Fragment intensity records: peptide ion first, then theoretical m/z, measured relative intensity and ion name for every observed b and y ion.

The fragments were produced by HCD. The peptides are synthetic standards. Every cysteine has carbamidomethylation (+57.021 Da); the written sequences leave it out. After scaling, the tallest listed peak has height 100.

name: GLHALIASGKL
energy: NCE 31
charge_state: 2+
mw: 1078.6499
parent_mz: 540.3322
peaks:
[132.102, 4.00] y1
[171.113, 4.00] b2
[260.197, 14.00] y2
[308.172, 58.01] b3
[317.218, 10.00] y3
[379.209, 41.99] b4
[404.250, 18.01] y4
[455.279, 100.00] y9++
[474.785, 8.00] b10++
[475.287, 26.00] y5
[492.293, 41.99] b5
[511.821, 4.00] y10++
[588.372, 21.00] y6
[605.377, 32.01] b6
[676.414, 22.00] b7
[701.456, 25.00] y7
[763.446, 14.00] b8
[772.493, 46.00] y8
[820.468, 13.00] b9
[909.552, 7.00] y9
[948.562, 2.00] b10
//

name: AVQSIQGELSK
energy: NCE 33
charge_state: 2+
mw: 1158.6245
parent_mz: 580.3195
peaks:
[147.113, 54.98] y1
[171.113, 46.00] b2
[234.145, 41.99] y2
[299.171, 23.00] b3
[347.229, 33.01] y3
[386.203, 12.00] b4
[476.271, 10.00] y4
[533.293, 85.01] y5
[661.352, 54.98] y6
[774.436, 33.01] y7
[813.410, 18.01] b8
[861.468, 100.00] y8
[989.526, 39.99] y9
[1013.526, 5.00] b10
//

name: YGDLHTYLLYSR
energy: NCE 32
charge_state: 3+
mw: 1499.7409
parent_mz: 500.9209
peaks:
[175.119, 23.00] y1
[213.111, 2.00] y3++
[221.092, 11.00] b2
[262.151, 26.00] y2
[269.653, 3.00] y4++
[293.635, 5.00] b5++
[336.119, 7.00] b3
[344.158, 4.00] b6++
[425.214, 100.00] y3
[425.690, 2.00] b7++
[449.203, 2.00] b4
[526.780, 50.00] y8++
[538.298, 91.99] y4
[583.322, 26.00] y9++
[586.262, 8.00] b5
[640.835, 12.00] y10++
[651.382, 60.99] y5
[669.346, 89.01] y11++
[687.310, 13.00] b6
[814.446, 64.99] y6
[850.373, 15.00] b7
[915.493, 98.00] y7
[963.457, 10.00] b8
[1052.552, 13.00] y8
[1076.541, 2.00] b9
//

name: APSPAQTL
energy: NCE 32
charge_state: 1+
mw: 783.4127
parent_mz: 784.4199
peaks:
[132.102, 8.00] y1
[169.097, 30.00] b2
[233.150, 4.00] y2
[256.129, 22.00] b3
[353.182, 20.00] b4
[361.208, 13.00] y3
[424.219, 22.00] b5
[529.298, 100.00] y5
[552.278, 29.00] b6
[616.330, 13.00] y6
[653.325, 13.00] b7
[713.383, 14.00] y7
//

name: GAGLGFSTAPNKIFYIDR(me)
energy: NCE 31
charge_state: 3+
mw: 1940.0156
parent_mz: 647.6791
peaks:
[129.066, 8.00] b2
[186.087, 22.00] b3
[189.135, 13.00] y1
[299.171, 5.00] b4
[304.162, 2.00] y2
[356.193, 2.00] b5
[417.246, 5.00] y3
[484.782, 2.00] y7++
[541.803, 2.00] y8++
[580.309, 15.00] y4
[590.330, 32.01] y9++
[625.848, 15.00] y10++
[676.372, 10.00] y11++
[719.888, 37.99] y12++
[727.377, 32.01] y5
[793.422, 23.00] y13++
[821.933, 100.00] y14++
[840.461, 18.01] y6
[878.475, 7.00] y15++
[906.986, 18.99] y16++
[968.556, 5.00] y7
[1082.599, 4.00] y8
[1179.652, 38.99] y9
[1250.689, 5.00] y10
[1351.737, 2.00] y11
[1438.769, 1.00] y12
//

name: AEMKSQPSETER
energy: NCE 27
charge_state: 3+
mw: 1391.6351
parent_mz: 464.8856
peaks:
[175.119, 9.00] y1
[201.087, 54.98] b2
[304.162, 4.00] y2
[332.127, 3.00] b3
[338.160, 4.00] b6++
[359.672, 56.98] y6++
[386.687, 2.00] b7++
[405.209, 35.01] y3
[430.203, 3.00] b8++
[460.222, 3.00] b4
[531.265, 22.00] y9++
[534.252, 52.98] y4
[547.254, 3.00] b5
[596.785, 100.00] y10++
[621.284, 45.00] y5
[661.306, 18.99] y11++
[675.313, 34.01] b6
[718.337, 74.02] y6
[846.395, 7.00] y7
[933.427, 34.01] y8
[1061.522, 1.00] y9
//

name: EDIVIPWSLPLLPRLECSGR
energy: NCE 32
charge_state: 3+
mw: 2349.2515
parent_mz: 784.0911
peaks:
[245.077, 7.00] b2
[358.161, 21.00] b3
[439.219, 4.00] y7++
[457.229, 15.00] b4
[479.203, 1.00] y4
[570.313, 2.00] b5
[649.356, 4.00] y11++
[705.898, 2.00] y12++
[749.414, 4.00] y13++
[842.454, 4.00] y14++
[890.980, 100.00] y15++
[947.522, 10.00] y16++
[997.056, 5.00] y17++
//

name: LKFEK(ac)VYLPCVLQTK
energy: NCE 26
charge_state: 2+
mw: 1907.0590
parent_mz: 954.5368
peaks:
[242.186, 18.99] b2
[248.160, 10.00] y2
[376.219, 14.00] y3
[389.255, 5.00] b3
[489.303, 15.00] y4
[518.297, 5.00] b4
[688.403, 16.00] b5
[695.892, 4.00] y11++
[787.471, 46.00] b6
[833.947, 4.00] y13++
[845.455, 100.00] y7
[897.995, 8.00] y14++
[950.535, 30.00] b7
[958.539, 50.98] y8
[1063.619, 68.99] b8
[1121.602, 91.02] y9
[1220.671, 48.00] y10
[1390.776, 18.99] y11
[1419.771, 4.00] b11
[1519.819, 15.00] y12
[1532.854, 5.00] b12
[1666.887, 22.00] y13
//

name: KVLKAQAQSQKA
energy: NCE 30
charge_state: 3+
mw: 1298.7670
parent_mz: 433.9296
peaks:
[218.150, 78.55] y2
[228.171, 42.85] b2
[341.255, 14.29] b3
[346.208, 14.29] y3
[433.241, 78.55] y4
[477.790, 14.29] b9++
[480.267, 92.85] y9++
[541.819, 14.29] b10++
[561.299, 28.57] y5
[586.343, 7.14] y11++
[632.336, 50.00] y6
[739.482, 7.14] b7
[760.395, 21.43] y7
[831.432, 100.00] y8
[959.527, 28.57] y9
//

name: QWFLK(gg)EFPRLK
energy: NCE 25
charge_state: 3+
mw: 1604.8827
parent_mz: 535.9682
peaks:
[147.113, 4.00] y1
[257.179, 5.00] y4++
[315.145, 8.00] b2
[330.713, 16.00] y5++
[395.235, 10.00] y6++
[409.221, 1.00] b5++
[462.214, 2.00] b3
[513.351, 58.98] y4
[516.303, 43.99] y7++
[572.846, 43.99] y8++
[575.298, 4.00] b4
[646.380, 100.00] y9++
[660.419, 17.00] y5
[730.396, 7.00] b10++
[739.419, 16.00] y10++
[789.462, 15.00] y6
//

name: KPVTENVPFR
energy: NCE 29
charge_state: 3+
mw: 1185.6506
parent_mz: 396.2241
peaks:
[175.119, 25.00] y1
[210.124, 18.01] y3++
[226.155, 4.00] b2
[322.187, 18.99] y2
[325.223, 8.00] b3
[419.240, 100.00] y3
[426.271, 6.00] b4
[518.309, 2.00] y4
[555.314, 15.00] b5
[669.357, 42.99] b6
[768.425, 1.00] b7
//

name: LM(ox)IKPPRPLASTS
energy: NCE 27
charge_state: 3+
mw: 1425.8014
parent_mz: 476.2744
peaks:
[106.050, 68.99] y1
[207.098, 22.00] y2
[261.127, 41.99] b2
[294.130, 1.00] y3
[374.211, 18.99] b3
[426.760, 4.00] b7++
[463.259, 3.00] y9++
[475.286, 2.00] b8++
[502.306, 4.00] b4
[531.828, 10.00] b9++
[567.347, 49.00] b10++
[583.848, 2.00] y11++
[599.359, 1.00] b5
[610.863, 100.00] b11++
[657.366, 7.00] y12++
[661.387, 81.01] b12++
[925.510, 3.00] y9
[949.565, 1.00] b8
[1062.649, 2.00] b9
//